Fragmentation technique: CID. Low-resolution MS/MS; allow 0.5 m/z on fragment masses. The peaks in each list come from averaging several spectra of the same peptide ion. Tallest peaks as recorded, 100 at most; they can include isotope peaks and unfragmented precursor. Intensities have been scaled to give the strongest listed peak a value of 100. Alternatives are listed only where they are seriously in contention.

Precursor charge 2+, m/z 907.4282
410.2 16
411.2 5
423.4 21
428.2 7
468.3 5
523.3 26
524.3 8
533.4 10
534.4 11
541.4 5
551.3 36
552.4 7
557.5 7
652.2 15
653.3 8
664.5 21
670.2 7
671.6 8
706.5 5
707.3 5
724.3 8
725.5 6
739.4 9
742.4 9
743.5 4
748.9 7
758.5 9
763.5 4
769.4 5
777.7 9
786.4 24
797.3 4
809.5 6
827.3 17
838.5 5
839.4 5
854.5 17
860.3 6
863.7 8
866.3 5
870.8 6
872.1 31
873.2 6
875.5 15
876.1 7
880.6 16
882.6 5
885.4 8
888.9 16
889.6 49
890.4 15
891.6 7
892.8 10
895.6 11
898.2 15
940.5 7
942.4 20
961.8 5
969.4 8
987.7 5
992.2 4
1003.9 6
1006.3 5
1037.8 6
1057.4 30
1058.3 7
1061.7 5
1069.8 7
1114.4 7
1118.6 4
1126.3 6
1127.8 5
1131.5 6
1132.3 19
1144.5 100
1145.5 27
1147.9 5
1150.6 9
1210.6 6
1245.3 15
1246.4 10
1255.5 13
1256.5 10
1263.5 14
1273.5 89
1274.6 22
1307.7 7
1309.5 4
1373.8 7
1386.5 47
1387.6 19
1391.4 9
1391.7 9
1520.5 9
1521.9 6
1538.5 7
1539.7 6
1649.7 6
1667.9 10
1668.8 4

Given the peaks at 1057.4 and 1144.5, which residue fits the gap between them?
It works out to 87.1, which fits serine (S) (residue mass 87.0).

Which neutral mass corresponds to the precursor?
1812.842 Da, from (m/z − 1.00728) × 2.

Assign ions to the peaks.
1144.5 [y9+], 1273.5 [y10+], 1386.5 [y11+], 551.3 [y4+], 872.1 [b8+], 1057.4 [y8+], 1145.5 [y9+ 13C], 523.3 [b5-H2O+], 786.4 [y13++], 1274.6 [y10+ 13C], 423.4 [y3+], 664.5 [y5+], 942.4 [y7+], 1387.6 [y11+ 13C], 1132.3 [b10-H2O+], 827.3 [y6+], 410.2 [b4-H2O+], 898.2 [precursor-H2O++], 652.2 [b6-H2O+], 1263.5 [b11+], 1255.5 [y10-H2O+], 1256.5 [y10-H2O+ 13C], 1667.9 [b14+ or y14-NH3+], 1391.7 [b12+], 1150.6 [b10+], 1520.5 [b13-H2O+], 739.4 [b7-H2O+], 969.4 [b9-H2O+], 1538.5 [b13+], 428.2 [b4+], 670.2 [b6+], 1058.3 [y8+ 13C], 552.4 [y4+ 13C], 873.2 [b8+ 13C], 1649.7 [b14-H2O+], 809.5 [y6-H2O+], 1539.7 [b13+ 13C], 541.4 [b5+]

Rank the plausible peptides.
EIGQLESDDYIQFEK, 99%

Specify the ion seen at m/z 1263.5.
Peak m/z 1263.5 -> b11+: the first 11 residues (EIGQLESDDYI), charge 1+.